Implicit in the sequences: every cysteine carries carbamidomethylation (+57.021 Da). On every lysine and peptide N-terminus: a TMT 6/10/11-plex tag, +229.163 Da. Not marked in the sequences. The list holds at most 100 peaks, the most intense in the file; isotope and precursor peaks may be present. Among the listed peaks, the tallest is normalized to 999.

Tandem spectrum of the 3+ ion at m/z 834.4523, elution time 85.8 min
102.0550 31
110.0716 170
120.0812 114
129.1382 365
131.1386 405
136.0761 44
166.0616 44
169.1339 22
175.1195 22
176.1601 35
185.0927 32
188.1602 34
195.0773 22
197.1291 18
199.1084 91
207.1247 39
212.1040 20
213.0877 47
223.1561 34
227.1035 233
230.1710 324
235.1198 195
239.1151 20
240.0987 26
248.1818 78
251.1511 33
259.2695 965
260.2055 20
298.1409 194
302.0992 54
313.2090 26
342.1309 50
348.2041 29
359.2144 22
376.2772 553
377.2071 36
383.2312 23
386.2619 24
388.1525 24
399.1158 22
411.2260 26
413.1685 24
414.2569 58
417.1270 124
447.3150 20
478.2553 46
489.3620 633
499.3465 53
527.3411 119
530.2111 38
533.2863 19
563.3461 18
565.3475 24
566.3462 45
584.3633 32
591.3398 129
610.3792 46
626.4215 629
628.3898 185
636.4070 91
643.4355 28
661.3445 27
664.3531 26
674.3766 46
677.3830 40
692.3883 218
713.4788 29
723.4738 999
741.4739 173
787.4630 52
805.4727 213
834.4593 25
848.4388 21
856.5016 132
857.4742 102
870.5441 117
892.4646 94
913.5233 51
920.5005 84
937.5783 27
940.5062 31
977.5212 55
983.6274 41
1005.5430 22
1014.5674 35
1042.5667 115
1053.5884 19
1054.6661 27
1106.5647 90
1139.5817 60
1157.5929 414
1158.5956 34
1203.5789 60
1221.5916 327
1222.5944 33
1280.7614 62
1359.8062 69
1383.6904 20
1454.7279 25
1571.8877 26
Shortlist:
  M[Oxidation]TITLN[Deamidated]GEDPEALFPHLK | firm, 99%
Mods: oxidation on M1 and deamidation on N6
Chemical formula: C107[13C]8H183N23[15N]2O34S
Precursor error: +2.5 ppm
Explained intensity: 77%
Organism: Bacillus subtilis
Neutral mass: 2500.335 Da
Order taken from the database: P10-E11
Peak annotations: y4+ = 723.4738 | y2+ = 489.3620 | y3+ = 626.4215 | y1+ = 376.2772 | b9-CH4SO+ = 1157.5929 | tag reporter = 131.1386 | tag reporter = 129.1382 | b9+ = 1221.5916 | cleaved tag = 230.1710 | int PE = 227.1035 | b4+ = 692.3883 | b5+ = 805.4727 | int PH = 235.1198 | int PEA = 298.1409 | b4-CH4SO+ = 628.3898 | b5-CH4SO+ = 741.4739 | H immonium = 110.0716 | b6-CH4SO+ = 856.5016 | b3+ = 591.3398 | int N[Deamidated]GED = 417.1270 | b3-CH4SO+ = 527.3411 | y5+ = 870.5441 | b8-CH4SO+ = 1042.5667 | F immonium = 120.0812 | int PE-CO = 199.1084 | b8+ = 1106.5647 | b6+ = 920.5005 | y9+ = 1280.7614 | b9-H2O+ = 1203.5789 | b2-CH4SO+ = 414.2569 | b7+ = 977.5212 | int N[Deamidated]GE = 302.0992 | b5-H2O+ = 787.4630 | b7-CH4SO+ = 913.5233 | int EDP = 342.1309 | int DP = 213.0877 | b2+ = 478.2553 | b4-H2O+ = 674.3766 | y6+ = 983.6274 | int PH-CO = 207.1247 | b1+ = 377.2071 | b9-CH4SO+ isotope = 1158.5956 | int HL-CO = 223.1561 | int HL = 251.1511 | b9+ isotope = 1222.5944 | int DP-CO = 185.0927 | E immonium = 102.0550 | int PHL = 348.2041 | y7+ = 1054.6661 | int PEAL = 411.2260 | b12-CH4SO+ = 1454.7279 | p+++ = 834.4593 | int DPEA = 413.1685 | b11-CH4SO+ = 1383.6904 | a3+ = 563.3461

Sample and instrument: Sample origin: Bacillus subtilis PY79. Conditions of this sample: strain: PY79; material: mature spores; extract: high pH reversed-phase peptide fraction; fraction: 4. The enzyme used for digestion was trypsin. Analysis was carried out on Orbitrap Fusion.